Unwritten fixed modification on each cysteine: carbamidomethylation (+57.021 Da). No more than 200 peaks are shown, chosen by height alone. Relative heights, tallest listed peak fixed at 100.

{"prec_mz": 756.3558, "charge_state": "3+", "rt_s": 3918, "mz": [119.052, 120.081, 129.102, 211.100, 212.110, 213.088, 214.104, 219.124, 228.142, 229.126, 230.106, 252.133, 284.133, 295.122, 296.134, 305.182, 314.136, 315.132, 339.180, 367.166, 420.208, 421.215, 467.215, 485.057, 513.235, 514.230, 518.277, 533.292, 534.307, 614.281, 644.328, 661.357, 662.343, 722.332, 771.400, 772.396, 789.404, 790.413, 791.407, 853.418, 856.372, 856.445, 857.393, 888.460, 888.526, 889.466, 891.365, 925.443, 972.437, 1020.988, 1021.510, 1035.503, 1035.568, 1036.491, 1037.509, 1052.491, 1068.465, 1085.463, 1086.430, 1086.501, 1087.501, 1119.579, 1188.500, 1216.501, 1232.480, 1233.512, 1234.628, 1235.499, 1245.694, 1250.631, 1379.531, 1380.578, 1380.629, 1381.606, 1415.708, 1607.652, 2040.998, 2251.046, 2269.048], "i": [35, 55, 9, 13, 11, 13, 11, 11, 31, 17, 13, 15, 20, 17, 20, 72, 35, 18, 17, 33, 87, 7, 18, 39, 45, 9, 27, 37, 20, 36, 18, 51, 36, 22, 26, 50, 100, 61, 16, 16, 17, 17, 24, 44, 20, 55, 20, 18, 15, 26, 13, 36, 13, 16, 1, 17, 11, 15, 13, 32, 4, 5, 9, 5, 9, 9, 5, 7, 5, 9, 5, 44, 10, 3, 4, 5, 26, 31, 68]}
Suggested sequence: DPTAQTEIDNFM[+15.9949]VQQLDGTK
Estimated probability: 50%
Other candidates: DPTAQTELDNFM[+15.9949]VQQLDGTK (confidence 50%)
Mass alone cannot separate the I and L versions.
Measured neutral mass: 2266.046 Da
Peak annotations (best match):
| m/z | ion |
|---|---|
| 305.182 | y3 |
| 420.208 | y4 |
| 533.292 | y5 |
| 661.357 | y6 |
| 789.404 | y7 |
| 1035.503 | y9 |
| 213.088 | b2 |
| 314.136 | b3 |
| 513.235 | b5 |
| 614.281 | b6 |
| 1085.463 | b10 |
| 129.102 | y1-H2O |
| 644.328 | y6-NH3 |
| 771.400 | y7-H2O |
| 772.396 | y7-NH3 |
| 367.166 | b4-H2O |
| 1068.465 | b10-NH3 |
| 120.081 | F immonium |
| 421.215 | y4 isotope |
| 790.413 | y7 isotope |

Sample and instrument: The study asks how abscisic acid signalling through protein phosphorylation changes during after-ripening, when barley seed dormancy is lost. Phosphoproteomes of embryos from barley grains were compared. Conditions of this sample: organism: Hordeum vulgare; material: seed embryo; extract: phosphopeptide enrichment (HAMMOC). The peptides result from digestion with trypsin. Instrument | TripleTOF 5600.